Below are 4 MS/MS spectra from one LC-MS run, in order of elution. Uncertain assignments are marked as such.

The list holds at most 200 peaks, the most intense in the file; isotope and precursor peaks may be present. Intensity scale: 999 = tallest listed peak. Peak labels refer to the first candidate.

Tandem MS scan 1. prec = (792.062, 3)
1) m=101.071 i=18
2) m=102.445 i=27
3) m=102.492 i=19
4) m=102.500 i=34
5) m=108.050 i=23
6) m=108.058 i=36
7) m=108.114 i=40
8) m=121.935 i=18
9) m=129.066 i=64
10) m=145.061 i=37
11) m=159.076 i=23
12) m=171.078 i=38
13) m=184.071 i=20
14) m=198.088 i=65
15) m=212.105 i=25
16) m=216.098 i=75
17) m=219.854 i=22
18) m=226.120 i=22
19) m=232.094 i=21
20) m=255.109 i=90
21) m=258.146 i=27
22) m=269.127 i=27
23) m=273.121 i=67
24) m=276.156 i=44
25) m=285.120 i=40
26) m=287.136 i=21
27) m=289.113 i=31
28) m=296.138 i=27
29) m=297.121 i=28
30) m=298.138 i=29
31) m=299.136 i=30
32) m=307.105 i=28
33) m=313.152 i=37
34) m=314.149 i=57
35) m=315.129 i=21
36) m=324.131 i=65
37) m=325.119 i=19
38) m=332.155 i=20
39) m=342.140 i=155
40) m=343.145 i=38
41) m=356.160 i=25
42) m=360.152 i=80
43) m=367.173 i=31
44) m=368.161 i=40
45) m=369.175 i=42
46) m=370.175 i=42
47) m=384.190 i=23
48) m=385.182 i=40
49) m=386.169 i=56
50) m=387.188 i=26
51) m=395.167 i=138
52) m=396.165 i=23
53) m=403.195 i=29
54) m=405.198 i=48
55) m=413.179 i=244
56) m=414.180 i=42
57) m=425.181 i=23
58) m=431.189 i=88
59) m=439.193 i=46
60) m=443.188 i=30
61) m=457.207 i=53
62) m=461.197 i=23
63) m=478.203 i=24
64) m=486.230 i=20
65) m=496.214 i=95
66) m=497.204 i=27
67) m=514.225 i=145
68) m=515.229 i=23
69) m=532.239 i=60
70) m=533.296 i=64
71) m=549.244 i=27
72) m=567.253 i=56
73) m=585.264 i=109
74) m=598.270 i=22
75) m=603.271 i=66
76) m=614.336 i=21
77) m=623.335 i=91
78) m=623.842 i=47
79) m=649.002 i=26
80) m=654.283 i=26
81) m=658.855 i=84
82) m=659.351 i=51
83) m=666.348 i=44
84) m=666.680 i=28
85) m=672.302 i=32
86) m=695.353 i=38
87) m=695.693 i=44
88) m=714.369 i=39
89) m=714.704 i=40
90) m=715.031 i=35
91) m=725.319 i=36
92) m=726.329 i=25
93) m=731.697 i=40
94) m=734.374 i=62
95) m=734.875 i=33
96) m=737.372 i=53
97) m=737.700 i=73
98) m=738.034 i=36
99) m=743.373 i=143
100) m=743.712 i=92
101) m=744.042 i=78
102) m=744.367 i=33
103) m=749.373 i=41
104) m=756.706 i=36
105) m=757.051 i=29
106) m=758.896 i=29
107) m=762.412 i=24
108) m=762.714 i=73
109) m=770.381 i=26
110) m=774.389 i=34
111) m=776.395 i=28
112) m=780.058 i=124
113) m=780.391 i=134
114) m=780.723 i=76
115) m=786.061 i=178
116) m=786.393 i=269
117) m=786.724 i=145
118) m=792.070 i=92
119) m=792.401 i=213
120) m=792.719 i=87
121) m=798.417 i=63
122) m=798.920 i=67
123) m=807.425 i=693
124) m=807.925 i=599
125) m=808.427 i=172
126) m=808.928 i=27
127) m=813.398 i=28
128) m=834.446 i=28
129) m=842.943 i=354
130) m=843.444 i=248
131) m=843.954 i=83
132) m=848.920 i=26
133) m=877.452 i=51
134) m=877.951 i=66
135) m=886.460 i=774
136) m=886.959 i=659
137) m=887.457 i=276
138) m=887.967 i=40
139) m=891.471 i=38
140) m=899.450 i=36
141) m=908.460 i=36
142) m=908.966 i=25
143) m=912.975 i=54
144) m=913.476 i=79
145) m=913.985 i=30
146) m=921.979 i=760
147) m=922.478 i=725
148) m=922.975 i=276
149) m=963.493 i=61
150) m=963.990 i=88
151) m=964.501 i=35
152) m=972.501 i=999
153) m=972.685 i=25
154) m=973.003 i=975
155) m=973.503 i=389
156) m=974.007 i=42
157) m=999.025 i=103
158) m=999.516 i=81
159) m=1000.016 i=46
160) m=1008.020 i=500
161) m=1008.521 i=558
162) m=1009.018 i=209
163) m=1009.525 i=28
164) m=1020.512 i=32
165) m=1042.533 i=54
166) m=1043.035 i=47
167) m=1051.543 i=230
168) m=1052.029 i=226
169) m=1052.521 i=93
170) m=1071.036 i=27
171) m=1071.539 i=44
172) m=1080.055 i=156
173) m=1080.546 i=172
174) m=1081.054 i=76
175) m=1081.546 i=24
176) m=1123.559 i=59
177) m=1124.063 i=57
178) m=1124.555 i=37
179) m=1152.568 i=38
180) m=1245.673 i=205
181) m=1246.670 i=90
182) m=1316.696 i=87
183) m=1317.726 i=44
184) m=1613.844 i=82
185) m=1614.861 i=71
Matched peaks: -
Rank 1: not identified

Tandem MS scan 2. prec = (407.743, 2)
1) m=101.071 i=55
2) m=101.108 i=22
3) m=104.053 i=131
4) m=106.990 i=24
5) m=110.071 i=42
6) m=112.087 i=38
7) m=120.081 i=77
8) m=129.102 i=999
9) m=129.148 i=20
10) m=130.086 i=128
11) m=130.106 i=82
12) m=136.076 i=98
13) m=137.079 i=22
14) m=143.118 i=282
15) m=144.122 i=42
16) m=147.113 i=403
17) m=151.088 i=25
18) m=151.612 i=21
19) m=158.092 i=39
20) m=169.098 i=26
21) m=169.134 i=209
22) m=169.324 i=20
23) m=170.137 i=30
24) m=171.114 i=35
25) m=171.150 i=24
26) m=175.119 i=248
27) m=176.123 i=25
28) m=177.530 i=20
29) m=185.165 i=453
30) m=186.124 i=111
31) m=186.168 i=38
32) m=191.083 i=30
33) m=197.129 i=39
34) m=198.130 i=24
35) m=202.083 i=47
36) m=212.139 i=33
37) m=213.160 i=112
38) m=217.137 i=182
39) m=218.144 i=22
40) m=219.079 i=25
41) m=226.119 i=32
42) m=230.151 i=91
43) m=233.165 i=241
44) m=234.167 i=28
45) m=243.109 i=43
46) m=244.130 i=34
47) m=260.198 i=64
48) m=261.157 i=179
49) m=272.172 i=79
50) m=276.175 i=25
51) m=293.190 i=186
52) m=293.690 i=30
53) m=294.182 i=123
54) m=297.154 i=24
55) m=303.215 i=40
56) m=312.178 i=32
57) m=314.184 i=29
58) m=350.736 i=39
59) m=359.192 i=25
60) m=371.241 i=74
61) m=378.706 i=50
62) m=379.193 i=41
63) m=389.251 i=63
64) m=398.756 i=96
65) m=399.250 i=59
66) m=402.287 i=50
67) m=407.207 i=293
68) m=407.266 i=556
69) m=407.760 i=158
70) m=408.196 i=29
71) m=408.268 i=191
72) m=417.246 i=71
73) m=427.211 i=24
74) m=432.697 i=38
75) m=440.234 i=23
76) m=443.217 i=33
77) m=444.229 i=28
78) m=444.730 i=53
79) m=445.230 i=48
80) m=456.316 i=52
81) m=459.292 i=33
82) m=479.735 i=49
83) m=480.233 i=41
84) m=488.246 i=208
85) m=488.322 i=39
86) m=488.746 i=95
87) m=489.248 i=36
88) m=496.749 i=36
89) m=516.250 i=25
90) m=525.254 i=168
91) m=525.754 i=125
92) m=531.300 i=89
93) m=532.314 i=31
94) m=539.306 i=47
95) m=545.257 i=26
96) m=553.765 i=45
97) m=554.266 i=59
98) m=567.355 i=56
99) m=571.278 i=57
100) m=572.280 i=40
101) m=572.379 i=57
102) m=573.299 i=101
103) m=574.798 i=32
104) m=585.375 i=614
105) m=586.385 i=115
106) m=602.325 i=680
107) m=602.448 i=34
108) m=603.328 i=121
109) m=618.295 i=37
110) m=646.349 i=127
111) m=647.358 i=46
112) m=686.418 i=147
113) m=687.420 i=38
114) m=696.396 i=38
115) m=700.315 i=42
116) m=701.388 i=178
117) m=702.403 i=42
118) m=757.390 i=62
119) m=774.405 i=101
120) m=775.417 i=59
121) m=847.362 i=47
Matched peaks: 147.113 is y1 +K; 261.157 is y2 +N; 417.246 is y4 +GV; 602.325 is y6 +AN; 701.388 is y7 +V; 213.160 is b2 +IV; 129.102 is y1-H2O; 130.086 is y1-NH3; 244.130 is y2-NH3; 185.165 is a2; 243.109 is int ANG; 101.108 is imm K; 130.106 is y1-H2O isotope; 186.168 is a2 isotope; 603.328 is y6 isotope
Rank 1: IVANGVNK
Confidence in the match: 70%

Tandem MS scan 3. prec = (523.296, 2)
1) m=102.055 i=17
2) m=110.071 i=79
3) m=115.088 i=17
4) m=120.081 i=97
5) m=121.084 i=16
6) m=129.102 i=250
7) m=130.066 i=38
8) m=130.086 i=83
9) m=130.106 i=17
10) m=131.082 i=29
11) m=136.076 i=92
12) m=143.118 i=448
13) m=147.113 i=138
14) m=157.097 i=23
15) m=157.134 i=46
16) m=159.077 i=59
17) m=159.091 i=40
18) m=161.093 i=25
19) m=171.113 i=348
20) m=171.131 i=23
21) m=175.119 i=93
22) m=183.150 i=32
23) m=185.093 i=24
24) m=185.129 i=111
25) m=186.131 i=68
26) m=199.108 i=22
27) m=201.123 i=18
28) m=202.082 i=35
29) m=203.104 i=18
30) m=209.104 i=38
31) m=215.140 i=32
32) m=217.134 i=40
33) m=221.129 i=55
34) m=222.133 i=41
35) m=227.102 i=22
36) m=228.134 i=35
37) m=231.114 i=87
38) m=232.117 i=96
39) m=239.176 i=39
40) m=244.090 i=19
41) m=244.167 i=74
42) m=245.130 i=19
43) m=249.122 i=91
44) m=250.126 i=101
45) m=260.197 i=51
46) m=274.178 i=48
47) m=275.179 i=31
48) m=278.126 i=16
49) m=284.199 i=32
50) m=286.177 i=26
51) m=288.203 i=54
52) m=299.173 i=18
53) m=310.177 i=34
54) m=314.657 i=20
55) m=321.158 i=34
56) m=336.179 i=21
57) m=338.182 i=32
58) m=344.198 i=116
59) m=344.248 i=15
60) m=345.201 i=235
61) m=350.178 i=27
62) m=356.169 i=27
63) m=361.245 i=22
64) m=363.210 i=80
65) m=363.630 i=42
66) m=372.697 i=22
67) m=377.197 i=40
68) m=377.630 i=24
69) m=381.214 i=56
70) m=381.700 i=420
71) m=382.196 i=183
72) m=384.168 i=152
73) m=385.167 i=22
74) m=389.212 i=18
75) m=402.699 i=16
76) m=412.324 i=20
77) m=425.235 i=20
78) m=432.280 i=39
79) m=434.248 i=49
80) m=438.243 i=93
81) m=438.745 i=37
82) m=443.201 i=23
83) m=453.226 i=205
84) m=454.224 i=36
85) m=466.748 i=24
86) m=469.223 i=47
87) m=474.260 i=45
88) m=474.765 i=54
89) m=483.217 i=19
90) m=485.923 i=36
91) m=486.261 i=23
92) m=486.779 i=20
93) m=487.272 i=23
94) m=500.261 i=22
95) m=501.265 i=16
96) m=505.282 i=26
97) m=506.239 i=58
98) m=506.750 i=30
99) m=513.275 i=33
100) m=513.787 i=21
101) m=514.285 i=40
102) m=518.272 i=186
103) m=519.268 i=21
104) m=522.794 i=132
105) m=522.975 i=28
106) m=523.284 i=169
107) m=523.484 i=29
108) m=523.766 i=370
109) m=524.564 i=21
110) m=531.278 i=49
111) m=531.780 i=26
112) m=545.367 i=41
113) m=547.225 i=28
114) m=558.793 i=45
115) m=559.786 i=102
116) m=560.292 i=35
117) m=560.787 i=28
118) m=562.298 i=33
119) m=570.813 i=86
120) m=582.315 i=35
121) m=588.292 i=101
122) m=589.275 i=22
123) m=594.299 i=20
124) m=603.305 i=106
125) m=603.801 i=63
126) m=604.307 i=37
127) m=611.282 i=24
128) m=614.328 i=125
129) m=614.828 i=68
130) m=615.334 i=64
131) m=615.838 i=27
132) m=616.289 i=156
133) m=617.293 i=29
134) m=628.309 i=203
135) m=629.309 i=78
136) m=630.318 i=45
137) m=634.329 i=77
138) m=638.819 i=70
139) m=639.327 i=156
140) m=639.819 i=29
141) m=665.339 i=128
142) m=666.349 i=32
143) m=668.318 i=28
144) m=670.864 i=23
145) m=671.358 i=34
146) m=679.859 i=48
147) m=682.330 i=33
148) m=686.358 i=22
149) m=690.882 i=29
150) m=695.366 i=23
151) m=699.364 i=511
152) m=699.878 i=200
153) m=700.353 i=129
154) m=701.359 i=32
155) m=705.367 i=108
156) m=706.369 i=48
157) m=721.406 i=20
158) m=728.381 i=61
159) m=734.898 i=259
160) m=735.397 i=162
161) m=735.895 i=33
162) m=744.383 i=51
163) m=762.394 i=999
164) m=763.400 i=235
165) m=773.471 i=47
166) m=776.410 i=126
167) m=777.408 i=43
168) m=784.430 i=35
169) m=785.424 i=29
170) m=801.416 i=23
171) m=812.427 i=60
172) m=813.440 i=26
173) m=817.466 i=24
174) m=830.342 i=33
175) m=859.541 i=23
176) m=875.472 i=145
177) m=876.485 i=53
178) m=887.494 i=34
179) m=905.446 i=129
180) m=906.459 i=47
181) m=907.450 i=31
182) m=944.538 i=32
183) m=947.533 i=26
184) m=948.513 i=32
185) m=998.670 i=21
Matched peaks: 147.113 is y1 +K; 310.177 is y2 +Y; 381.214 is y3 +A; 518.272 is y4 +H; 665.339 is y5 +F; 762.394 is y6 +P; 381.700 is y6++; 875.472 is y7 +L; 438.243 is y7++; 171.113 is b2 +GL; 284.199 is b3 +L; 129.102 is y1-H2O; 130.086 is y1-NH3; 500.261 is y4-H2O; 143.118 is a2; 514.285 is parent-H2O++; 356.169 is int FHA; 453.226 is int PFHA; 616.289 is int PFHAY; 110.071 is imm H; 120.081 is imm F; 136.076 is imm Y; 121.084 is imm F isotope; 130.106 is y1-H2O isotope; 438.745 is y7++ isotope; 501.265 is y4-H2O isotope; 617.293 is int PFHAY isotope; 763.400 is y6 isotope
Rank 1: GLLPFHAYK
Confidence in the match: 98%
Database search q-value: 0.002

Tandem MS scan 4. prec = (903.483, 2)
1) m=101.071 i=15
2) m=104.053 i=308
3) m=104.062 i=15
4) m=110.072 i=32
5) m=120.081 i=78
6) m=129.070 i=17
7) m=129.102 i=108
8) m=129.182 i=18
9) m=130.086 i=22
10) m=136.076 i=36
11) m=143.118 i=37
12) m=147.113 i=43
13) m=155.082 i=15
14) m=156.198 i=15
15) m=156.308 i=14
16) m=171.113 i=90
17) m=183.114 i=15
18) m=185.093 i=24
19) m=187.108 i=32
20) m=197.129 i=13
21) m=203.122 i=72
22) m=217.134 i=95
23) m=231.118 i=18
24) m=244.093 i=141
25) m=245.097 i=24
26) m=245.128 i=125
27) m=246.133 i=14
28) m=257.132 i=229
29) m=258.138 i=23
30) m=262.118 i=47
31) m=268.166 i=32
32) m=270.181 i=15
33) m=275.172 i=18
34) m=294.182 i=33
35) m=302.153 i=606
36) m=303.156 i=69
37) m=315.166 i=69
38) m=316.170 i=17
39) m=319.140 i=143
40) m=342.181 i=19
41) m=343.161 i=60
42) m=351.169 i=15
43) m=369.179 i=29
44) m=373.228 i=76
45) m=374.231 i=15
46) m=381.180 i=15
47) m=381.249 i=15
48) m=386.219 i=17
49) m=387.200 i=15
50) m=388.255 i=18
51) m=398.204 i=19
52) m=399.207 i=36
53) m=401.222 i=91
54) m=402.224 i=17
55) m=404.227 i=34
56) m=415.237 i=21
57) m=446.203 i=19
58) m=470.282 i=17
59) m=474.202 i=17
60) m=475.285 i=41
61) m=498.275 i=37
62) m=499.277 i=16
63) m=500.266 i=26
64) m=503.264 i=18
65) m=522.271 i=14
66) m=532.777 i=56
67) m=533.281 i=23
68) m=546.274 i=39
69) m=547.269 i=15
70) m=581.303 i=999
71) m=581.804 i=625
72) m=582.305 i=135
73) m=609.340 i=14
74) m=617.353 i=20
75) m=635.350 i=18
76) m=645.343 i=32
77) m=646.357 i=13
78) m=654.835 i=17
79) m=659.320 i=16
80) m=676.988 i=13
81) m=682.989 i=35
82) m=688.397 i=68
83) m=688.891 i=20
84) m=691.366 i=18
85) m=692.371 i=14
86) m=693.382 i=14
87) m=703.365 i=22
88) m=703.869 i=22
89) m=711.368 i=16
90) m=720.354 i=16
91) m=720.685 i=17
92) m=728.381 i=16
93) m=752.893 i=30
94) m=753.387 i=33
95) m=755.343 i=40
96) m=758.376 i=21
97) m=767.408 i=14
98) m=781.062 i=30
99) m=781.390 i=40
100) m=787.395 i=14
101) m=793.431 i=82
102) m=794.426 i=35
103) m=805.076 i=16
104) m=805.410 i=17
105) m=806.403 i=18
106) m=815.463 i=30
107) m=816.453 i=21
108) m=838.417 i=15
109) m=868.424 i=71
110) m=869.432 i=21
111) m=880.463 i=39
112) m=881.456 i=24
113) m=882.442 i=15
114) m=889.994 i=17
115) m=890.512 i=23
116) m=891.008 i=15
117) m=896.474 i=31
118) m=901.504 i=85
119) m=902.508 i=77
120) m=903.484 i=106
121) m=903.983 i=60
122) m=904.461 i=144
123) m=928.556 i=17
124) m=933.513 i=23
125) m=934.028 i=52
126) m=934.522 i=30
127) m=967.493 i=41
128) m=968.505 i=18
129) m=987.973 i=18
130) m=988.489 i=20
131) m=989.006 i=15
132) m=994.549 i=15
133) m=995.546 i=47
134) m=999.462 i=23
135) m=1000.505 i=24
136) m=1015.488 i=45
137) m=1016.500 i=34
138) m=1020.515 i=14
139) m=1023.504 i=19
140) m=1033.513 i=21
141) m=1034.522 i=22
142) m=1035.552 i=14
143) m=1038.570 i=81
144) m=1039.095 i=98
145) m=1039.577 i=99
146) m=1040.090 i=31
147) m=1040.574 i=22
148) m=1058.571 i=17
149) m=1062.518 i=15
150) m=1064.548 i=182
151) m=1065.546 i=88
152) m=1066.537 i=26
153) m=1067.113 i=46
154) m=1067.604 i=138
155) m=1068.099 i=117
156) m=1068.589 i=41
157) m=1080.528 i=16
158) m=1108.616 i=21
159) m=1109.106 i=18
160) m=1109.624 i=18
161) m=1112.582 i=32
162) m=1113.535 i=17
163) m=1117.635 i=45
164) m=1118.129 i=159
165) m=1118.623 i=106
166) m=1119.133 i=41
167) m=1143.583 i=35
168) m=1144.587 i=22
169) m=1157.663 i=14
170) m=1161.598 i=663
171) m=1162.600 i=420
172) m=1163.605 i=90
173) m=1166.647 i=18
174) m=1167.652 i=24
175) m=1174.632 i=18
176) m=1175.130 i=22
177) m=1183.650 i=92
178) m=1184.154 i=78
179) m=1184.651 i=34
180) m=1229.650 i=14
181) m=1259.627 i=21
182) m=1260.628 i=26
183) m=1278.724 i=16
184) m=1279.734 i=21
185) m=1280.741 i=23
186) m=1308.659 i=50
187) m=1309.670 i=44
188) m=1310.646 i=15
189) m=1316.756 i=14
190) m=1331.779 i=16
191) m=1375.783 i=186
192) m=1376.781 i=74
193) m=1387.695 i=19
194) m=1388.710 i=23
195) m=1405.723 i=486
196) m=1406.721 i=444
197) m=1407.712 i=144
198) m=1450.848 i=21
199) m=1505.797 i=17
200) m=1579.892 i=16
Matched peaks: -
Rank 1: no reliable match

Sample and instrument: Organisms in this study: Cellulophaga lytica and Pseudosulfitobacter pseudonitzschiae. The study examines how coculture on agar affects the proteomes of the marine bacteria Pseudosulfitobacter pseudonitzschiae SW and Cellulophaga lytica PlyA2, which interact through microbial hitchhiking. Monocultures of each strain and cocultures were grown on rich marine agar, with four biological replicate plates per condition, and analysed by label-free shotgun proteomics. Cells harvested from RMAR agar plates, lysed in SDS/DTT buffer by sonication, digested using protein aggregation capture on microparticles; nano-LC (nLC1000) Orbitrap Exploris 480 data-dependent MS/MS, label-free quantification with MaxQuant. Sample details: material: cells from agar colonies; medium: RMAR agar (1.2% agar). The protease here was trypsin. MS/MS on Orbitrap Exploris 480, fragmentation by HCD.